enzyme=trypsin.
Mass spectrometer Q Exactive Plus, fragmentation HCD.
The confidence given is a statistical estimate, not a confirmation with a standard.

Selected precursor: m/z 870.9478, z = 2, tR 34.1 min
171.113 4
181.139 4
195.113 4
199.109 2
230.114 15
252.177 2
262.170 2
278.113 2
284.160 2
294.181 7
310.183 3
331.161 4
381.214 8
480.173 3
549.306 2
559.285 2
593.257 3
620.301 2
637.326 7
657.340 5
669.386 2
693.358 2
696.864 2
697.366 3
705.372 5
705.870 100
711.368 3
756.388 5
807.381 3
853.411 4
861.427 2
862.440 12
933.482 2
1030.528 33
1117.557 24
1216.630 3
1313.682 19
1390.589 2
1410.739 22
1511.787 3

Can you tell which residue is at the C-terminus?
R (arginine).

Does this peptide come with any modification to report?
Yes: a heavy SILAC label on R16.

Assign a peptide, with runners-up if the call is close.
- TQTPPVSPAPQPTEER(+6) (99%)

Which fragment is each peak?
y1 +R(+6) 181.139 | y2 +E 310.183 | y5 +PTE 637.326 | y7 +PQ 862.440 | y8 +A 933.482 | y9 +P 1030.528 | y10 +S 1117.557 | y10^2 559.285 | y11 +V 1216.630 | y12 +P 1313.682 | y12^2 657.340 | y13 +P 1410.739 | y13^2 705.870 | y14 +T 1511.787 | y14^2 756.388 | b2 +TQ 230.114 | b3 +T 331.161 | b7 711.368 | y5-17 620.301 | y13-18^2 696.864 | y13-17^2 697.366 | b7-18 693.358 | int. TP-28 171.113 | int. PP 195.113 | int. TP 199.109 | int. PVS 284.160 | int. PPV 294.181 | int. PPVS 381.214 | int. PPVSPA 549.306

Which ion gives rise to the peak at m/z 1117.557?
The ion y10 accounts for m/z 1117.557: the last 10 residues (SPAPQPTEER), charge 1+.

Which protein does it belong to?
Src substrate cortactin (CTTN, Q14247), residues 399 to 414.

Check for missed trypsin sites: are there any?
The peptide contains none.